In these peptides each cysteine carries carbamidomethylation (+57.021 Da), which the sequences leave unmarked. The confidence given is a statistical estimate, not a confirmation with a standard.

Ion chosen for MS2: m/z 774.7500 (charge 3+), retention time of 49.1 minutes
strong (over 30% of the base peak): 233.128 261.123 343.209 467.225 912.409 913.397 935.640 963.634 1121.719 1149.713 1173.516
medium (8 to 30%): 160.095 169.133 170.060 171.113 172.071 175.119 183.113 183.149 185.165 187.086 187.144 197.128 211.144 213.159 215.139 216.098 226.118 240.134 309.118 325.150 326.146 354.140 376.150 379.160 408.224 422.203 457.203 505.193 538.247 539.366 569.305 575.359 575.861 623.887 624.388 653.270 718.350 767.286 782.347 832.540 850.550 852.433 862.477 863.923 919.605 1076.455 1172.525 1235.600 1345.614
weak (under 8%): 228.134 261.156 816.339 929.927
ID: VGLIRPITLWPYPYDEFDK
Confidence: 90%
Mass error: +8.0 ppm
Share of listed intensity explained: 43%
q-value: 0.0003
Source protein: 2-oxoglutarate ferredoxin oxidoreductase subunit alpha (SAMN05660923_01080, A0A1H2VD18)
Organism: Tepidimicrobium xylanilyticum
Observed mass: 2321.228 Da
Fragment assignments:
internal PYD	376.150
y7++	457.203
internal PYDE	505.193
y4	538.247
b5	539.366
b10++	575.359
b10++ isotope	575.861
b11++	623.887
b11++ isotope	624.388
internal PYDEFD	767.286
y6	816.339
b8-H2O	832.540
b8	850.550
y7	913.397
a9	935.640
b9	963.634
y8	1076.455
a10	1121.719
b10	1149.713
y9	1173.516

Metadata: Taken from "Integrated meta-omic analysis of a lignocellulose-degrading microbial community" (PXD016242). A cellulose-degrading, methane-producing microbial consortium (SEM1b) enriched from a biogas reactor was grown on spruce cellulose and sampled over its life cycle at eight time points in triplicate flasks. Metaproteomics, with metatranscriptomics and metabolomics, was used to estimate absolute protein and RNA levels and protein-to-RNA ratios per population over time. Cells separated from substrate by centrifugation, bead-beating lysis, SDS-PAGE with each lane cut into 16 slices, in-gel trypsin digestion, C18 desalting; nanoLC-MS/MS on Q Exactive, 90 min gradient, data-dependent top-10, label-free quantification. Conditions of this sample: organism: SEM1b microbial consortium (Ruminiclostridium thermocellum, Coprothermobacter proteolyticus, Methanothermobacter thermautotrophicus and others); material: cells from culture; medium: spruce cellulose medium; time: 13 h. Protein cleavage by trypsin. The peptide ions were fragmented by HCD; the mass spectrometer was Q Exactive.